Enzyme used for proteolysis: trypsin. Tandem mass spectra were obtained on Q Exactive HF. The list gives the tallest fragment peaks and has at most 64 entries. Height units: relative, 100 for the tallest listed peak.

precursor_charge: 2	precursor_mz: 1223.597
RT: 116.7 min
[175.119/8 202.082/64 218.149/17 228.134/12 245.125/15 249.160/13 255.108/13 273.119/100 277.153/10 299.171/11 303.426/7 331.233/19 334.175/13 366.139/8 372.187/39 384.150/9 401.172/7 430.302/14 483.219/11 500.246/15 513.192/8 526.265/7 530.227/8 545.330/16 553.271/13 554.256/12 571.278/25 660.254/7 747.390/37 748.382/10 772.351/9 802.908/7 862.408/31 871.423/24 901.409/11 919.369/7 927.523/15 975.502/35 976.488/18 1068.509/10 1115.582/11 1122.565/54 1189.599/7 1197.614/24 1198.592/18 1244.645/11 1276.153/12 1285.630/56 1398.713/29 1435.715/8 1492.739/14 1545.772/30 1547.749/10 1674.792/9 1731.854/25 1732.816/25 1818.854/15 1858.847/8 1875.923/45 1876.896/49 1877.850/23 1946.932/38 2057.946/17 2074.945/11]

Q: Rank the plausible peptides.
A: NSAVQAGSGEFLYFLDSDDVIAK, 99%

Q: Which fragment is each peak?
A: 218.149 -> y2, 331.233 -> y3, 430.302 -> y4, 545.330 -> y5, 747.390 -> y7, 862.408 -> y8, 975.502 -> y9, 1122.565 -> y10, 1285.630 -> y11, 1398.713 -> y12, 1545.772 -> y13, 1731.854 -> y15, 1946.932 -> y18, 202.082 -> b2, 273.119 -> b3, 372.187 -> b4, 500.246 -> b5, 571.278 -> b6, 772.351 -> b9, 901.409 -> b10, 2057.946 -> y19-NH3, 255.108 -> b3-H2O, 483.219 -> b5-NH3, 553.271 -> b6-H2O, 554.256 -> b6-NH3, 245.125 -> a3, 228.134 -> int VQ, 249.160 -> int LY-CO, 277.153 -> int LY, 299.171 -> int AVQ

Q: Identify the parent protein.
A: Teichoic acid biosynthesis protein F (BATR1942_15750, A0ABN3ZDI9), residues 95 to 117.

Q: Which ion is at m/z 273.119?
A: m/z 273.119 is b3: the first 3 residues (NSA), charge 1+.